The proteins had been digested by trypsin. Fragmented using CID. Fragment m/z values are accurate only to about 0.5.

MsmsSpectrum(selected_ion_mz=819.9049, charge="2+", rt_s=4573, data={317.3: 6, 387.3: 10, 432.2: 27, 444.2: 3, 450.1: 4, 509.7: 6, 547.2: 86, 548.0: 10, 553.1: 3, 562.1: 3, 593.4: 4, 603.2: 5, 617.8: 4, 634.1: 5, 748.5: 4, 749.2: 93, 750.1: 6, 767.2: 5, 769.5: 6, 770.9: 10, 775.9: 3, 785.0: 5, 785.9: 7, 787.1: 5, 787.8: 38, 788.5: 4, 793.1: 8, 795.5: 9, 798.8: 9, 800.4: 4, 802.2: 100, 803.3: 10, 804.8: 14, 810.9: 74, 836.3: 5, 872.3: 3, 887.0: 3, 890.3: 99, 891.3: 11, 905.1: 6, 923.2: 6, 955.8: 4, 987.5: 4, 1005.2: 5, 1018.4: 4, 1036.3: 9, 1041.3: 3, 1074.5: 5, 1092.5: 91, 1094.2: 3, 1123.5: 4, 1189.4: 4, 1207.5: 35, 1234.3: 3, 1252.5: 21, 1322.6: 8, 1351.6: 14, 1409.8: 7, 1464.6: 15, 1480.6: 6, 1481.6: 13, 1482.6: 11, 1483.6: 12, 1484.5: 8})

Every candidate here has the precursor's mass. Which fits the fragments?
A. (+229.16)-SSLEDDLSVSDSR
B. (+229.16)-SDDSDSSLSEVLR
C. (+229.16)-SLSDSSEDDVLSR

B
Number of matched b and y ions: 5 for A, 20 for B and 4 for C.

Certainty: 99%
Ion assignments: 387.3: y_3, 603.2: y_5, 890.3: y_8, 1092.5: y_10, 1207.5: y_11, 1322.6: y_12, 432.2: b_2, 547.2: b_3, 749.2: b_5, 836.3: b_6, 923.2: b_7, 1036.3: b_8, 1123.5: b_9, 1252.5: b_10, 1351.6: b_11, 1464.6: b_12, 987.5: y_9-H2O, 1074.5: y_10-H2O, 1018.4: b_8-H2O, 810.9: precursor-H2O 2+, 750.1: b_5 isotope, 891.3: y_8 isotope